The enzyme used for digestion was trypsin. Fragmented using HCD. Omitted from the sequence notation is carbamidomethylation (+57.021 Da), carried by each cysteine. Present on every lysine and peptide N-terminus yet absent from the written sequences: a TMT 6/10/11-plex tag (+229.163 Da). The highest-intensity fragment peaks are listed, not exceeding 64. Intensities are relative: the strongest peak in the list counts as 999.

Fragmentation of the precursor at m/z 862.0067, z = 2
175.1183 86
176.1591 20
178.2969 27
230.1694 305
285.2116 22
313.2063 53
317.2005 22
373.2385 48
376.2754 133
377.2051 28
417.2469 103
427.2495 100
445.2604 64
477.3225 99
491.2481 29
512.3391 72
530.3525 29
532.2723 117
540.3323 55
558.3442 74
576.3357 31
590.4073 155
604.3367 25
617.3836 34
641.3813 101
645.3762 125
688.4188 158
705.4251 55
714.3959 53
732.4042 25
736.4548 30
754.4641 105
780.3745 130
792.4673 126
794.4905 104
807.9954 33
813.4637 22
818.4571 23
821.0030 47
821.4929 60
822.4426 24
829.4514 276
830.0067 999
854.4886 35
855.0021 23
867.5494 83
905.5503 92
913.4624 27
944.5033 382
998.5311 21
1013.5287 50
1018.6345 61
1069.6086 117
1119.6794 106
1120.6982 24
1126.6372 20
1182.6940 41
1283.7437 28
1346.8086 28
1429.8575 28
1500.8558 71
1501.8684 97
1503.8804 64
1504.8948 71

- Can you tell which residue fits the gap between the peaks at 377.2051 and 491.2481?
  A gap of 114.0430 fits asparagine (N), residue mass 114.0429.

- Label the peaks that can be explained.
  m/z 376.2754: y(1)+ +K
m/z 477.3225: y(2)+ +T
m/z 590.4073: y(3)+ +I
m/z 792.4673: y(5)+ +SD
m/z 905.5503: y(6)+ +L
m/z 1018.6345: y(7)+ +L
m/z 1119.6794: y(8)+ +T
m/z 1346.8086: y(10)+ +NI
m/z 377.2051: b(1)+ +M[+15.9949]
m/z 491.2481: b(2)+ +N
m/z 604.3367: b(3)+ +I
m/z 818.4571: b(5)+ +TL
m/z 427.2495: b(2)-CH4SO+
m/z 540.3323: b(3)-CH4SO+
m/z 641.3813: b(4)-CH4SO+
m/z 754.4641: b(5)-CH4SO+
m/z 867.5494: b(6)-CH4SO+
m/z 1069.6086: b(8)-CH4SO+
m/z 1182.6940: b(9)-CH4SO+
m/z 1283.7437: b(10)-CH4SO+
m/z 576.3357: a(3)+
m/z 830.0067: precursor-CH4SO++
m/z 230.1694: cleaved tag

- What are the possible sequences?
  - M[+15.9949]NITLLSDITK (confidence 99%)

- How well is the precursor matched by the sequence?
  The deviation from the calculated m/z of 862.0074 is -0.8 ppm.

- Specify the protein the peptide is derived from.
  Thioredoxin-dependent peroxide reductase, mitochondrial (Prdx3, P20108, Mus musculus), residues 157 to 167 (not unique: other genes encoding it, 1).